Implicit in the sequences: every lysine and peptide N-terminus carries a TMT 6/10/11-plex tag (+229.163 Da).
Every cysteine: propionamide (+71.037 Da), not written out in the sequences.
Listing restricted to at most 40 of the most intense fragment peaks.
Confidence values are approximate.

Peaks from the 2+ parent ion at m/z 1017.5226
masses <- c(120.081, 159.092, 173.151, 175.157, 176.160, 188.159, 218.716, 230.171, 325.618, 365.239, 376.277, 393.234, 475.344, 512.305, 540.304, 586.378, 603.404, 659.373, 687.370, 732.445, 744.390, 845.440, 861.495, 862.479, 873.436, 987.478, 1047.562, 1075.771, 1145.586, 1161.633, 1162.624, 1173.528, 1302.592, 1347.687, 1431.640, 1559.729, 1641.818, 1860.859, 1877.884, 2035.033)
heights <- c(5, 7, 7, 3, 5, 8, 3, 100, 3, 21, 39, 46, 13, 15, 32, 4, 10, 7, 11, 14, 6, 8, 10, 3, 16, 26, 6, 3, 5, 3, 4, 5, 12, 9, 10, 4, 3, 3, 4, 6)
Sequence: YFFGENWEEQVK 0.99
Cleavages seen: 11 of 11
Observed mass: 2033.031 Da
Order taken from the database: none
Ions assigned:
376.277: y1
475.344: y2
603.404: y3
732.445: y4
861.495: y5
1047.562: y6
1347.687: y9
1641.818: y11
393.234: b1
540.304: b2
687.370: b3
744.390: b4
873.436: b5
987.478: b6
1302.592: b8
1431.640: b9
1559.729: b10
586.378: y3-NH3
365.239: a1
512.305: a2
659.373: a3
845.440: a5
120.081: imm. F
159.092: imm. W
230.171: intact tag

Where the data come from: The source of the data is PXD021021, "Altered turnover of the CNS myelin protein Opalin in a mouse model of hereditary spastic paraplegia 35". Sample organism: Mus musculus. Proteins were digested with trypsin. The peptides were measured on LTQ Orbitrap Velos. Multiply charged fragments may be listed at their singly charged m/z, since the data were charge-deconvoluted.